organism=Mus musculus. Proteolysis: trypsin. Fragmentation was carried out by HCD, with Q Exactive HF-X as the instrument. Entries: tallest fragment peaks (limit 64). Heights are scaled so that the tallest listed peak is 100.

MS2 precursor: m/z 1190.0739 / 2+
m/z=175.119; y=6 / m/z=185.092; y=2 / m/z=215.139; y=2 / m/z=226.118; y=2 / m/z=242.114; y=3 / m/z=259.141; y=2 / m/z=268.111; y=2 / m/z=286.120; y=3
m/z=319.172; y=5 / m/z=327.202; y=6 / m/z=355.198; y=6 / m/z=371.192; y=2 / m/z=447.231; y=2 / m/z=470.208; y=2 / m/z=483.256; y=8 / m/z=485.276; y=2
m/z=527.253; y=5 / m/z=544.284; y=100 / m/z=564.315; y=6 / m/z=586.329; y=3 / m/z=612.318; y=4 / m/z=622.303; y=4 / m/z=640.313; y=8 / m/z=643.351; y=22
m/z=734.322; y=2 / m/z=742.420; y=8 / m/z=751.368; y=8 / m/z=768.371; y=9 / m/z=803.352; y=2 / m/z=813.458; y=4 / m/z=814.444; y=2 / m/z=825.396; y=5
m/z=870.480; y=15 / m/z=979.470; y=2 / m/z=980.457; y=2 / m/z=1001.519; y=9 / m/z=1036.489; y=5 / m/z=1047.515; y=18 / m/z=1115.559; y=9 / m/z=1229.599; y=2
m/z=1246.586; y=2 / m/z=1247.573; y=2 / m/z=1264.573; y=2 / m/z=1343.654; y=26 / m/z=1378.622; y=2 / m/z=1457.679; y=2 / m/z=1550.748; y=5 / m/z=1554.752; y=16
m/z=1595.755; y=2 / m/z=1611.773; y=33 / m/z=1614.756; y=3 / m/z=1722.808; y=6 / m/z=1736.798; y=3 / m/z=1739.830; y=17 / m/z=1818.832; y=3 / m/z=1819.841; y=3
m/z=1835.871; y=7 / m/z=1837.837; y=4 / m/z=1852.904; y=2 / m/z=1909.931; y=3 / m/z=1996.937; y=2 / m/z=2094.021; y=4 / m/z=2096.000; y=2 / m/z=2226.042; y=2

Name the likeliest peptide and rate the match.
GPMPSGIQGPNPMNMGAVVPQGSR [firm, 99%]

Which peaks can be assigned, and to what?
y1 +R at 175.119 | y3 +GS at 319.172 | y4 +Q at 447.231 | y5 +P at 544.284 | y6 +V at 643.351 | y7 +V at 742.420 | y8 +A at 813.458 | y9 +G at 870.480 | y10 +M at 1001.519 | y11 +N at 1115.559 | y13 +PM at 1343.654 | y15 +PN at 1554.752 | y16 +G at 1611.773 | y17 +Q at 1739.830 | y18 +I at 1852.904 | y19 +G at 1909.931 | y21 +PS at 2094.021 | y21²⁺ at 1047.515 | b3 +GPM at 286.120 | b5 +PS at 470.208 | b7 +GI at 640.313 | b8 +Q at 768.371 | b9 +G at 825.396 | b11 +PN at 1036.489 | b13 +PM at 1264.573 | b14 +N at 1378.622 | b18 at 1736.798 | b19 +V at 1835.871 | y5-NH3 at 527.253 | y17-NH3 at 1722.808 | b3-H2O at 268.111 | b7-H2O at 622.303 | b19-NH3 at 1818.832 | a7 at 612.318 | PS internal at 185.092 | PQ internal at 226.118 | PSG internal at 242.114 | GAVV internal at 327.202 | PSGI internal at 355.198 | PSGIQ internal at 483.256 | b19-NH3+i at 1819.841